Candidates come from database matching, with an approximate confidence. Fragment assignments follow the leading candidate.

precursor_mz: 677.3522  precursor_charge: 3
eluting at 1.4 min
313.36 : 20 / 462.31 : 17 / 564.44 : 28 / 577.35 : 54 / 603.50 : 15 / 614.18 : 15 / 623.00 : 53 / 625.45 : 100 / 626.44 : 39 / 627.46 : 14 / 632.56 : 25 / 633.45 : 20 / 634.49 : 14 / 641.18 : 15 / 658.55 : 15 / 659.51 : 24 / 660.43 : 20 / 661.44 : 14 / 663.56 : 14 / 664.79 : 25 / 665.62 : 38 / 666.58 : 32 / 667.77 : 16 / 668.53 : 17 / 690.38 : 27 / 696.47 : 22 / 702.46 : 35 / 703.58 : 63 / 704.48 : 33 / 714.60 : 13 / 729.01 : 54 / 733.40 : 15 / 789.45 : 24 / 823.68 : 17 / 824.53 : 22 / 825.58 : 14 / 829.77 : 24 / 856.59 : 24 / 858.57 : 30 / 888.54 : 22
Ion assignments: 625.45 = y7; 313.36 = y7^2+; 696.47 = y8; 824.53 = y10; 664.79 = y14^2+; 714.60 = y15^2+; 603.50 = b6; 702.46 = b7; 632.56 = b12^2+; 703.58 = b14^2+; 858.57 = b18^2+; 626.44 = y7 13C; 825.58 = y10 13C
First choice: TGSLIMVFEVEGAAPAAAPAK, highly likely, 90%
Modified residues: none; Calculated monoisotopic mass: 2029.0554 Da; Matched intensity: 39%; Bond coverage: 7 of 20

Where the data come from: For digestion, trypsin was used. Instrument used: LTQ Orbitrap Velos. Low-resolution MS/MS; allow 0.5 m/z on fragment masses.